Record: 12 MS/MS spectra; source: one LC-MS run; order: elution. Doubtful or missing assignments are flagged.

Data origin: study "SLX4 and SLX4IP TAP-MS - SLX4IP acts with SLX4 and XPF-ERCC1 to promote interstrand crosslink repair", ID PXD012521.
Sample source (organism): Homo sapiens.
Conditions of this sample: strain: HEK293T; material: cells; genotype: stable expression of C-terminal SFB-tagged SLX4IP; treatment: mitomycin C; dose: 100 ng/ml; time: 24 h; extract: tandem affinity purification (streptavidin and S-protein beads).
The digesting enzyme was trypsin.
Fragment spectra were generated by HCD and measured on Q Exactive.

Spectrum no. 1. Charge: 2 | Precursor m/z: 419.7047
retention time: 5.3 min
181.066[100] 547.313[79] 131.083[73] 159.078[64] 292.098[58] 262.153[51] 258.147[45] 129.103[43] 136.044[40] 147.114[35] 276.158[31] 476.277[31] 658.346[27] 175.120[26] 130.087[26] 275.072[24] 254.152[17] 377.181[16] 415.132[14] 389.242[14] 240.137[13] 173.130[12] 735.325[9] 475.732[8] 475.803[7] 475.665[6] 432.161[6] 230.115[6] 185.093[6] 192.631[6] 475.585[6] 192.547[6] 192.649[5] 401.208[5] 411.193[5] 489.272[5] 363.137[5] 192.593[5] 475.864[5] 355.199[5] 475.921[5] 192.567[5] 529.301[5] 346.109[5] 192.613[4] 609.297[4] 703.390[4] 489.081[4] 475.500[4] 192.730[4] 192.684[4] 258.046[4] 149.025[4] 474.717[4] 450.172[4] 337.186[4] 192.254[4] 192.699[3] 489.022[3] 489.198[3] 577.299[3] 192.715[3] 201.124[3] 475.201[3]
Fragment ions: 147.114 [y1 +K], 276.158 [y2 +E], 389.242 [y3 +I], 476.277 [y4 +S], 547.313 [y5 +A], 292.098 [b2 +M[Dioxidation]Q], 363.137 [b3 +A], 450.172 [b4 +S], 129.103 [y1-H2O], 130.087 [y1-NH3], 258.147 [y2-H2O], 529.301 [y5-H2O], 658.346 [y6-NH3], 275.072 [b2-NH3], 346.109 [b3-NH3], 432.161 [b4-H2O], 136.044 [a1], 411.193 [precursor-NH3^2], 131.083 [int AS-CO], 159.078 [int AS], 173.130 [int SI-CO], 201.124 [int SI], 401.208 [int ASIE]
Rank 1: M[Dioxidation]QASIEK
Assignment confidence: 90%
Calculated monoisotopic mass: 837.3902 Da
Error: +5.5 ppm
Explained intensity: 62%
Source protein: Nucleophosmin (NPM1, P06748)

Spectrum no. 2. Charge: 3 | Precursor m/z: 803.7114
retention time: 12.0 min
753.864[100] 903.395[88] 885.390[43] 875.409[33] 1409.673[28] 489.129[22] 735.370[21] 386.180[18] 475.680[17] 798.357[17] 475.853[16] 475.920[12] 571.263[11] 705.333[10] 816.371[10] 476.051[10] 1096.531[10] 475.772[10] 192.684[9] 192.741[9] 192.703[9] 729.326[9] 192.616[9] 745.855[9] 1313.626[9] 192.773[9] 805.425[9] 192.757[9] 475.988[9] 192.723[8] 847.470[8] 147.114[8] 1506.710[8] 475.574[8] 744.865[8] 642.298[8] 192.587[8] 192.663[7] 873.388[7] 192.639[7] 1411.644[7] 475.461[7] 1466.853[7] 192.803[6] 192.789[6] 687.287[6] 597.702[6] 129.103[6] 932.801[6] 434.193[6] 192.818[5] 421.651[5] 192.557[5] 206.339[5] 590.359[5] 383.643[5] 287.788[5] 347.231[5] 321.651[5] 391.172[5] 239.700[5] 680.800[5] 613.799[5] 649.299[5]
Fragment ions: 147.114 [y1 +K], 347.231 [y3 +SI], 590.359 [y5 +KD], 1096.531 [y10], 1409.673 [y13 +PSE], 705.333 [y13^2], 1506.710 [y14 +P], 753.864 [y14^2], 386.180 [b3 +RND], 571.263 [b5 +GQ], 642.298 [b6 +A], 321.651 [b6^2], 729.326 [b7 +S], 816.371 [b8 +S], 903.395 [b9 +S], 129.103 [y1-H2O], 744.865 [y14-H2O^2], 875.409 [y17-H2O^2], 798.357 [b8-H2O], 885.390 [b9-H2O]
Rank 1: RNDGQASSSPPSESM[Dioxidation]GQAKDSIK
Assignment confidence: 85%
Other possibilities: something else - 15%
Calculated monoisotopic mass: 2408.0874 Da
Error: +10.4 ppm
Explained intensity: 54%
Source protein: Protein SLX4IP (SLX4IP, Q5VYV7)

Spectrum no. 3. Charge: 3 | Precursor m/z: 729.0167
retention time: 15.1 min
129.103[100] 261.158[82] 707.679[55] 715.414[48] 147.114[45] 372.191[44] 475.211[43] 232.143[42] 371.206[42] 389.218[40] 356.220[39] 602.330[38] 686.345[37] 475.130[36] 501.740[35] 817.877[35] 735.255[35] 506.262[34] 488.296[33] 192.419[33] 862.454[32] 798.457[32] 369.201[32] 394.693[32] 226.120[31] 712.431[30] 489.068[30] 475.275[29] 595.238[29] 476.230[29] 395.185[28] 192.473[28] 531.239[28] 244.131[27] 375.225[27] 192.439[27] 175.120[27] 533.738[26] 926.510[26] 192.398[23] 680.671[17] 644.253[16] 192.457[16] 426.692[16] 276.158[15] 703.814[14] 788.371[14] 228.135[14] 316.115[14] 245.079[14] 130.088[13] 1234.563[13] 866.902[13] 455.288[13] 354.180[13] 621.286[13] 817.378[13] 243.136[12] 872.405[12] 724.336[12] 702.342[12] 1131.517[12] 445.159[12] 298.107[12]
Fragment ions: 147.114 [y1 +K], 261.158 [y2 +N], 389.218 [y3 +Q], 602.330 [y5 +NV], 715.414 [y6 +L], 862.454 [y7 +M[Oxidation]], 595.238 [b5], 426.692 [b7^2 +KE], 476.230 [b8^2 +V], 533.738 [b9^2 +D], 129.103 [y1-H2O], 130.088 [y1-NH3], 244.131 [y2-NH3], 371.206 [y3-H2O], 372.191 [y3-NH3], 798.457 [y7-CH4SO], 926.510 [y8-CH4SO], 707.679 [precursor-CH4SO^3]
Rank 1: GRM[Dioxidation]SMKEVDEQM[Oxidation]LNVQNK
Assignment confidence: 50%
Other possibilities: GRMSM[Dioxidation]KEVDEQM[Oxidation]LNVQNK - 35%

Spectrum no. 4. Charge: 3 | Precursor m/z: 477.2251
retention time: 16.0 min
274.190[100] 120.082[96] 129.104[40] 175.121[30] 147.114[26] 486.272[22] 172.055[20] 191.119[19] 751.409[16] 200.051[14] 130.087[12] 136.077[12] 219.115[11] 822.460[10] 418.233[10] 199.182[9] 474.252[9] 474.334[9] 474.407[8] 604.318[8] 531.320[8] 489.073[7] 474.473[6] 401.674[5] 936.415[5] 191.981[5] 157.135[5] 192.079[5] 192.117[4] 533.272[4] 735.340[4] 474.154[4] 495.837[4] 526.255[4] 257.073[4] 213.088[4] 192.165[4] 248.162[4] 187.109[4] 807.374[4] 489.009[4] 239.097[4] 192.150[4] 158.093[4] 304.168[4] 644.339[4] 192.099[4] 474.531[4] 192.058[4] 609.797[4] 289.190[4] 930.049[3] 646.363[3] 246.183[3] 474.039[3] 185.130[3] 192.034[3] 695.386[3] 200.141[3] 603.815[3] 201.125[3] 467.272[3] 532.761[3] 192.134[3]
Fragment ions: 175.121 [y1 +R], 274.190 [y2 +V], 486.272 [y4 +PD], 644.339 [y6 +GT], 807.374 [y7 +M[Dioxidation]], 936.415 [y8 +E], 532.761 [y9^2 +K], 219.115 [b2 +FA], 158.093 [y1-NH3], 191.119 [a2], 213.088 [int PD], 120.082 [Imm-F]
Rank 1: FAM[Oxidation]KEM[Dioxidation]GTPDVR
Assignment confidence: 90%
Calculated monoisotopic mass: 1428.6377 Da
Error: +11.0 ppm
Explained intensity: 46%
Source protein: Large ribosomal subunit protein eL31 (RPL31, P62899)

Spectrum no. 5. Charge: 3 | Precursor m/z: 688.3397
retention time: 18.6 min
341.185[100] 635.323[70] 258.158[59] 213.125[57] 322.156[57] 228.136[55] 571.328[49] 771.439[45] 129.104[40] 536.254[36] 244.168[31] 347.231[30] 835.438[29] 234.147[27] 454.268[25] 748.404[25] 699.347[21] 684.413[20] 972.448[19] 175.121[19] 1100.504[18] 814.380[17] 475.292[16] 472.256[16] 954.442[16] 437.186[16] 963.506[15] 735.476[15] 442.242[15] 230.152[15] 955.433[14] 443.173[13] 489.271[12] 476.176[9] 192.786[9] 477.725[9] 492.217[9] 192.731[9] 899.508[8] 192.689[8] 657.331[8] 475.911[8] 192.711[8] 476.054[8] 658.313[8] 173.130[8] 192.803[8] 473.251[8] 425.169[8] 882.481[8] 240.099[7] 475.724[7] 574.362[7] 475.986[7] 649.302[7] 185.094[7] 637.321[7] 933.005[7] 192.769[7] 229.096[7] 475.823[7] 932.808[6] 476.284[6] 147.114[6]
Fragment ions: 175.121 [y1 +R], 322.156 [y2 +M[Oxidation]], 437.186 [y3 +D], 536.254 [y4 +V], 635.323 [y5 +V], 748.404 [y6 +I], 835.438 [y7 +S], 963.506 [y8 +Q], 442.242 [b5], 699.347 [b7 +EQ], 814.380 [b8 +N[Deamidated]], 972.448 [b10 +GT], 1100.504 [b11 +Q], 658.313 [b13^2 +QS], 258.158 [y2-CH4SO], 472.256 [y4-CH4SO], 571.328 [y5-CH4SO], 684.413 [y6-CH4SO], 771.439 [y7-CH4SO], 899.508 [y8-CH4SO], 473.251 [y8-H2O^2], 954.442 [b10-H2O], 955.433 [b10-NH3], 477.725 [b10-H2O^2], 649.302 [b13-H2O^2]
Rank 1: KAGGQEQN[Deamidated]GTQQSIVVDM[Oxidation]R
Assignment confidence: 99%
Calculated monoisotopic mass: 2061.9749 Da
Error: +10.8 ppm
Explained intensity: 49%
Source protein: DNA repair endonuclease XPF (ERCC4, Q92889)

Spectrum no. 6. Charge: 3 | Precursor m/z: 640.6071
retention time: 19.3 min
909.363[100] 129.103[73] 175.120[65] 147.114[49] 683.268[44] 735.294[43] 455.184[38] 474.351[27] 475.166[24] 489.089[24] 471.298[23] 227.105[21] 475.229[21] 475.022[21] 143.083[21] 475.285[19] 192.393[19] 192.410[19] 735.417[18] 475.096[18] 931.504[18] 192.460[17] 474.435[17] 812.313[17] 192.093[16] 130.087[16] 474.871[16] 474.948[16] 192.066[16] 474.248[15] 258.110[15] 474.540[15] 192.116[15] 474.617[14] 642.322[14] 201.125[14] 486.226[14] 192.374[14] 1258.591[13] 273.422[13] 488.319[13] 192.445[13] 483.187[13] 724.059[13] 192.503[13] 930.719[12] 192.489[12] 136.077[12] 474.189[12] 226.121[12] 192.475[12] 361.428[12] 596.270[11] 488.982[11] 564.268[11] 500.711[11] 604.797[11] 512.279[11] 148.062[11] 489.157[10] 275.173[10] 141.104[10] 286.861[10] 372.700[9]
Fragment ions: 483.187 [y5], 683.268 [y7 +AE], 812.313 [y8 +E], 909.363 [y9 +P], 143.083 [b2 +AA], 258.110 [b3 +D]
Rank 1: AADPPAENSSAPEAEQGGAE, carrying a sodium ion in place of a proton (+21.982 Da) at an undetermined site
Assignment confidence: 40%
Other possibilities: something else - 60%

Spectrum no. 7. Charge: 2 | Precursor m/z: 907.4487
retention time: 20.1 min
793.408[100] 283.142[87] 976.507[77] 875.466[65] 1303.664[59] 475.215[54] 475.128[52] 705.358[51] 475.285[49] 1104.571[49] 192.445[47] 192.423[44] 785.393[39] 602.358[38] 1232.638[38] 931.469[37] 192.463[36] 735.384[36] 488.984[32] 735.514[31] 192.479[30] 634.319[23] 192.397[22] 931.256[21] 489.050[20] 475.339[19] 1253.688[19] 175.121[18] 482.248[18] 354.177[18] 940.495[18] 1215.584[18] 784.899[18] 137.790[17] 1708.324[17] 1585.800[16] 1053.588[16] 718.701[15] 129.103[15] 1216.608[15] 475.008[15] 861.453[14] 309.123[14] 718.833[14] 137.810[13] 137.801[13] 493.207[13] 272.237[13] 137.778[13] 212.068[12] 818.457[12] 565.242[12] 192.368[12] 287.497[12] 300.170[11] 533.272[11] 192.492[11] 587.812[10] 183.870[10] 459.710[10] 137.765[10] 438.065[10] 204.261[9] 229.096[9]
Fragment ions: 175.121 [y1 +R], 533.272 [y4 +NTE[Methyl]], 634.319 [y5 +T], 705.358 [y6 +A], 875.466 [y8 +GL], 976.507 [y9 +T], 1104.571 [y10 +Q], 1232.638 [y11 +Q], 1303.664 [y12 +A], 1585.800 [y15 +PGQ], 793.408 [y15^2], 229.096 [b2 +NN], 300.170 [y2-H2O], 784.899 [y15-NH3^2], 212.068 [b2-NH3], 309.123 [b3-NH3], 565.242 [b6-NH3], 283.142 [int PGQ], 354.177 [int PGQA]
Rank 1: NNPGQAQQTGLATNTE[Methyl]R
Assignment confidence: 85%
Other possibilities: something else - 15%
Calculated monoisotopic mass: 1812.8715 Da
Error: +6.3 ppm
Explained intensity: 41%
Source protein: Protein SLX4IP (SLX4IP, Q5VYV7)

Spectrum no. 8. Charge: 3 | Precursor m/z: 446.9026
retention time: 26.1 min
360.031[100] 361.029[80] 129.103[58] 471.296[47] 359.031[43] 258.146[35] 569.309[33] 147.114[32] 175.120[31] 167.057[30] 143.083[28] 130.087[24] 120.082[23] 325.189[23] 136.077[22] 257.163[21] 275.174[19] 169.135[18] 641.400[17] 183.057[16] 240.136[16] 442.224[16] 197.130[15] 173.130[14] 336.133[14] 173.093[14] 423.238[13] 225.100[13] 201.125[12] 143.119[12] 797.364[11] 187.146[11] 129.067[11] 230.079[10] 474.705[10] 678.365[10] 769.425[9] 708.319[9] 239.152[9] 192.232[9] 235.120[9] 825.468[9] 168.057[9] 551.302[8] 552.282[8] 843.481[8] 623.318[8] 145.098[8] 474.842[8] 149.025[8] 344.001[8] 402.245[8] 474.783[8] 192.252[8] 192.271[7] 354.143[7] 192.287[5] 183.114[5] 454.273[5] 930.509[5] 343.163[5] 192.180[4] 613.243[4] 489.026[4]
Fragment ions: 147.114 [y1 +K], 275.174 [y2 +Q], 471.296 [y4 +PV], 641.400 [y6 +GL], 843.481 [y7 +W[Oxidation]], 143.083 [b2 +AA], 129.103 [y1-H2O], 130.087 [y1-NH3], 257.163 [y2-H2O], 258.146 [y2-NH3], 454.273 [y4-NH3]
Rank 1: AAESHW[Oxidation]GLPVQK
Assignment confidence: 75%
Other possibilities: something else - 25%

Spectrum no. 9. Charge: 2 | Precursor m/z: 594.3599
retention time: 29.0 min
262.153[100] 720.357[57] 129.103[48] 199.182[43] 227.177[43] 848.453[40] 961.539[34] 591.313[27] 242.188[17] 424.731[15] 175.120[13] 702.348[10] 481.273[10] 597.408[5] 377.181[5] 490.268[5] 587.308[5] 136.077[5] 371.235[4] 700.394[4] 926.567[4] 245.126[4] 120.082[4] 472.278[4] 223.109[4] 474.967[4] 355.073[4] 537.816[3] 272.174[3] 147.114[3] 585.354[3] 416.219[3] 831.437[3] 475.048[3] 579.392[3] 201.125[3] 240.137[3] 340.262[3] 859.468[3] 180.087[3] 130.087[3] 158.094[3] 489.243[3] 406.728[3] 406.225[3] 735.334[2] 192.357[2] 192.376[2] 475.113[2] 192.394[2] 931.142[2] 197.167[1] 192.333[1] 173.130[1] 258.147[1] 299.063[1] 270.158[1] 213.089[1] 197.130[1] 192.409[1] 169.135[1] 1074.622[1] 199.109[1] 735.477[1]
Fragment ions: 175.120 [y1 +R], 262.153 [y2 +S], 377.181 [y3 +D], 490.268 [y4 +I], 591.313 [y5 +T], 720.357 [y6 +E], 848.453 [y7 +K], 424.731 [y7^2], 961.539 [y8 +L], 481.273 [y8^2], 1074.622 [y9 +L], 537.816 [y9^2], 227.177 [b2 +LL], 340.262 [b3 +L], 926.567 [b8], 158.094 [y1-NH3], 245.126 [y2-NH3], 702.348 [y6-H2O], 416.219 [y7-NH3^2], 579.392 [b5-H2O], 199.182 [a2], 585.354 [precursor-H2O^2], 240.137 [int KE-H2O], 242.188 [int LK], 258.147 [int KE], 371.235 [int LKE], 472.278 [int LKET]
Rank 1: LLLKETIDSR
Assignment confidence: 99%
Calculated monoisotopic mass: 1186.6921 Da
Error: +11.0 ppm
Explained intensity: 76%
Source protein: Protein SLX4IP (SLX4IP, Q5VYV7)

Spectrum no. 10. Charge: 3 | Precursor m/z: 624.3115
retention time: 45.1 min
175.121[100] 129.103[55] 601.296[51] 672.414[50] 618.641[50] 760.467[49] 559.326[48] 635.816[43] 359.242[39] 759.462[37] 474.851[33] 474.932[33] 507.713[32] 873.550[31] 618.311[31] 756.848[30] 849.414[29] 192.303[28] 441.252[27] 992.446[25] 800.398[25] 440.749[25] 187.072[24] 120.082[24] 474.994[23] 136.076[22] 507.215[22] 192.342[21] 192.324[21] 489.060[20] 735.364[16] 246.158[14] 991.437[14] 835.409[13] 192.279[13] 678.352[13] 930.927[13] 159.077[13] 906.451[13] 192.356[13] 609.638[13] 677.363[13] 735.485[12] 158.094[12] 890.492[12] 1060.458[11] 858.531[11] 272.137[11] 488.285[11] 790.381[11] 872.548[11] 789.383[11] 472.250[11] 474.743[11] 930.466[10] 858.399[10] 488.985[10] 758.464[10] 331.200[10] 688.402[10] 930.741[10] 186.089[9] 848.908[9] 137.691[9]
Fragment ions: 175.121 [y1 +R], 246.158 [y2 +A], 359.242 [y3 +I], 488.285 [y4 +E], 559.326 [y5 +A], 672.414 [y6 +I], 635.816 [y12^2], 800.398 [y15^2 +TVE], 272.137 [b2 +RD], 472.250 [b4 +TV], 601.296 [b5 +E], 789.383 [b7 +TS], 507.215 [b9^2 +SD[Cation:Na]], 756.848 [b14^2], 848.908 [b16^2 +IA], 158.094 [y1-NH3], 858.399 [b8-H2O], 618.311 [precursor-H2O^3], 618.641 [precursor-NH3^3], 790.381 [b7 iso1]
Rank 1: RDTVETSSDSVIAEIAR and a sodium ion in place of a proton (+21.982 Da), position not fixed by the fragments
Assignment confidence: 90%
Source protein: Protein SLX4IP (SLX4IP, Q5VYV7)

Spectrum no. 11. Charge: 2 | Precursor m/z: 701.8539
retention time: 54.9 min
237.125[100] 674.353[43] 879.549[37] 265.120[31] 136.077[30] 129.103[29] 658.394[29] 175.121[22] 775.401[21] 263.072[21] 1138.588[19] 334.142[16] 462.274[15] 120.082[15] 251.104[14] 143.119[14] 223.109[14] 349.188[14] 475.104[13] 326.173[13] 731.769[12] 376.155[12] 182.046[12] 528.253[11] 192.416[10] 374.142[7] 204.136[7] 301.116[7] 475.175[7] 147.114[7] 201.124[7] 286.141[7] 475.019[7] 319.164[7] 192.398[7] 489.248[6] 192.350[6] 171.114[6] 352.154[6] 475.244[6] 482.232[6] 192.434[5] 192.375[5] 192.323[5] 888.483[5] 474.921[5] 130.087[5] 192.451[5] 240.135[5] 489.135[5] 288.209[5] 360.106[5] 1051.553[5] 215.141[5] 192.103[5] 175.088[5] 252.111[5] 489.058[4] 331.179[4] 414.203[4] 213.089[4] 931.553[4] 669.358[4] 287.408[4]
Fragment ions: 147.114 [y1 +K], 349.188 [y2 +W[Oxidation]], 462.274 [y3 +L], 674.353 [y5 +PD], 775.401 [y6 +T], 888.483 [y7 +L], 1051.553 [y8 +Y], 1138.588 [y9 +S], 265.120 [b2 +TY], 352.154 [b3 +S], 129.103 [y1-H2O], 130.087 [y1-NH3], 331.179 [y2-H2O], 334.142 [b3-H2O], 237.125 [a2], 213.089 [int PD], 215.141 [int LT], 223.109 [int YS-CO], 251.104 [int YS], 326.173 [int PDL], 528.253 [int PDLW[Oxidation]], 136.077 [Imm-Y]
Rank 1: TYSYLTPDLW[Oxidation]K
Assignment confidence: 90%
Calculated monoisotopic mass: 1401.6816 Da
Error: +8.3 ppm
Explained intensity: 53%
Source protein: Small ribosomal subunit protein uS5 (RPS2, P15880)

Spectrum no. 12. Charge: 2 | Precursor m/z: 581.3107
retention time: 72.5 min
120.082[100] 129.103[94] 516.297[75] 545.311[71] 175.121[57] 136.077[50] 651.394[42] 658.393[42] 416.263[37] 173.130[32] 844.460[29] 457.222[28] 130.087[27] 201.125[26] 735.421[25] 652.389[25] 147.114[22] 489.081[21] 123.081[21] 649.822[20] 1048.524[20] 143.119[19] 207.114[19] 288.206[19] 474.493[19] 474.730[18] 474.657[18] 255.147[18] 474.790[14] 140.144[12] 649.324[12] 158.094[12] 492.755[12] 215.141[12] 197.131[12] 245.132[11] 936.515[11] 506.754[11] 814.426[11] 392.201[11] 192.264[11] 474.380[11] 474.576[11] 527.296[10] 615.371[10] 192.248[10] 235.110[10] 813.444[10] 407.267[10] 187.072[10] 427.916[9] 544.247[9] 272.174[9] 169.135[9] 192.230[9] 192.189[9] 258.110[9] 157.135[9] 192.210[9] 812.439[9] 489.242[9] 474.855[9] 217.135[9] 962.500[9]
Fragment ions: 147.114 [y1 +K], 407.267 [y3 +FL], 651.394 [y5 +PF], 814.426 [y6 +M[Dioxidation]], 1048.524 [y8 +SF], 201.125 [b2 +LS], 129.103 [y1-H2O], 130.087 [y1-NH3], 173.130 [a2], 392.201 [int PFF], 120.082 [Imm-F]
Rank 1: LSFM[Dioxidation]PFFLK
Assignment confidence: 75%
Other possibilities: something else - 25%